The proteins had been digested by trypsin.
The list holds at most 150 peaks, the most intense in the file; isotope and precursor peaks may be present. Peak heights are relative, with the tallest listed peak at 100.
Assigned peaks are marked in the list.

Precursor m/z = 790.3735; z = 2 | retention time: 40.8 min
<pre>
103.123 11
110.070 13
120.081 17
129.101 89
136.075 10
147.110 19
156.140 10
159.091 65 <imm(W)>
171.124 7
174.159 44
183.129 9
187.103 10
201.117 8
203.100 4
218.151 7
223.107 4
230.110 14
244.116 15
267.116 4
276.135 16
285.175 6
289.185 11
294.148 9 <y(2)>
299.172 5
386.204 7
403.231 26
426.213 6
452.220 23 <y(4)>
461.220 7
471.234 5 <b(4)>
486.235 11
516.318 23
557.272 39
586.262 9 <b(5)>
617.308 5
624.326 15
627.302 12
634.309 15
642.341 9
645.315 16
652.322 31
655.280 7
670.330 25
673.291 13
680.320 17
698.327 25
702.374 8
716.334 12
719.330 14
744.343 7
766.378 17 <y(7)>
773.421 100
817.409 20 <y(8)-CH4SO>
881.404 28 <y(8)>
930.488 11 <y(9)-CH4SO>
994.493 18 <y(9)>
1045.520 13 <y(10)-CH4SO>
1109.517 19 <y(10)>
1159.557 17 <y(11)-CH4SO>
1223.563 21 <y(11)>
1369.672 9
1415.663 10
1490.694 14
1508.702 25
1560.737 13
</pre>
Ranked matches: {"IGWNDLDNSISAM(+15.99)K": "very high, 99%"}
Elemental formula: C67H106N18O24S | Mass error: -1.5 ppm | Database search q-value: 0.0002 | Cleavage: one end was not made by the enzyme